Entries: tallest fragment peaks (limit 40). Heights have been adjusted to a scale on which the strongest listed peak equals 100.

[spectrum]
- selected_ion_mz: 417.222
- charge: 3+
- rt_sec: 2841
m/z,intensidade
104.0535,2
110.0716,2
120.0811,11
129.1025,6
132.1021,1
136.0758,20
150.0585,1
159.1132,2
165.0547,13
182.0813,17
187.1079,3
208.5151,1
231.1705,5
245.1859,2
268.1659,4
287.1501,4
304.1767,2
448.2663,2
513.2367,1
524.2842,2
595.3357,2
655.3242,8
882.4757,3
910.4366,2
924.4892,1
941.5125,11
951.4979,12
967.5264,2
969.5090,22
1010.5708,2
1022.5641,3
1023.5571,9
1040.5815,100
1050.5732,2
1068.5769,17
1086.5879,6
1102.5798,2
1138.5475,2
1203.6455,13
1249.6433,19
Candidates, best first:
  FRYKMRSVY (confidence 99%)
Mods: none
Backbone bonds with an ion: 7 of 8
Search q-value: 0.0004
Protein match: Large ribosomal subunit protein uL6 (RPL9, P32969)
Order taken from the database: Y3-K4
Peak annotations: imm. M (104.0535); imm. F (120.0811); imm. Y (136.0758); y1 (182.0813); b2-NH3 (287.1501); b2 (304.1767); int(RYK) (448.2663); y4 (524.2842); b4 (595.3357); y5 (655.3242); b6 (882.4757); a7 (941.5125); b7-H2O (951.4979); b7 (969.5090); a8 (1040.5815); b8-H2O (1050.5732); b8 (1068.5769); y8 (1102.5798); p (1249.6433)

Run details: Organism(s): Homo sapiens. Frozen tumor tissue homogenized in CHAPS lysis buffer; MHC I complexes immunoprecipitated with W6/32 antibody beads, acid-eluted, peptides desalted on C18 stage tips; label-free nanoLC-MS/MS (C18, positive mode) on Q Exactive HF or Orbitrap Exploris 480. Sample conditions: material: lung tumor tissue; clinical group: non-small cell lung carcinoma; extract: MHC class I immunoprecipitation (W6/32), eluted peptides. The samples were not digested with a protease.